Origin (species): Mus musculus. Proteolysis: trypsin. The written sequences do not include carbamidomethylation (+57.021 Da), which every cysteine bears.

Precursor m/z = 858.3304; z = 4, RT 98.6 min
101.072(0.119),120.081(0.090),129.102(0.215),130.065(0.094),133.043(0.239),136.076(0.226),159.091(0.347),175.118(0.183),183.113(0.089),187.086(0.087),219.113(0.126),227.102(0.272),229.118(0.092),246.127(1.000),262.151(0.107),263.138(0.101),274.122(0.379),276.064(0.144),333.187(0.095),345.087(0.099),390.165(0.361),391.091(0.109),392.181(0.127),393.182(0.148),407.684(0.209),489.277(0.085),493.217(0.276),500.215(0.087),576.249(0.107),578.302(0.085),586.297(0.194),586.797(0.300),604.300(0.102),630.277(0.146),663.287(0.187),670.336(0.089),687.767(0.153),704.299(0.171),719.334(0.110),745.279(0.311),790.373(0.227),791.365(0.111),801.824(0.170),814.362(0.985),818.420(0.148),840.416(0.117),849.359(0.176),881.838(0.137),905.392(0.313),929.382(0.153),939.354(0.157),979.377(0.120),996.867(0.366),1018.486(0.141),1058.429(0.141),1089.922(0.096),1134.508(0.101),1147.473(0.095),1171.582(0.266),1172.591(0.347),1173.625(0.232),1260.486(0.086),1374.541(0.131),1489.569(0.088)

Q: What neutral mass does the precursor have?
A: 3429.292 Da. Working: subtract the proton mass 1.00728 from the m/z, then multiply by 4.

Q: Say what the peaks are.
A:
  175.12 y1
  262.15 y2
  333.19 y3
  493.22 y4
  630.28 y5
  814.36 y7
  407.68 y7(2+)
  929.38 y8
  1058.43 y9
  1260.49 y11
  1374.54 y12
  687.77 y12(2+)
  1489.57 y13
  745.28 y13(2+)
  801.82 y14(2+)
  881.84 y15(2+)
  939.35 y16(2+)
  996.87 y17(2+)
  1089.92 y19(2+)
  274.12 b2
  500.22 b4
  663.29 b5
  849.36 b6
  133.04 a1
  246.13 a2
  227.10 int. PE
  229.12 int. LD
  276.06 int. CD
  390.17 int. PEY
  391.09 int. DDC
  704.30 int. PEYWQ
  101.07 imm Q
  136.08 imm Y
  159.09 imm W

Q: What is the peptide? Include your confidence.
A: CIPEYWQCDSVDDCLDNSDEDPSHCASR [secure]
Likely co-fragmented peptide: MKVWTSGQVEEYDLDADDINSR (3+, m/z 857.73): y4 489.28, y5 604.30, y6 719.33, y8 905.39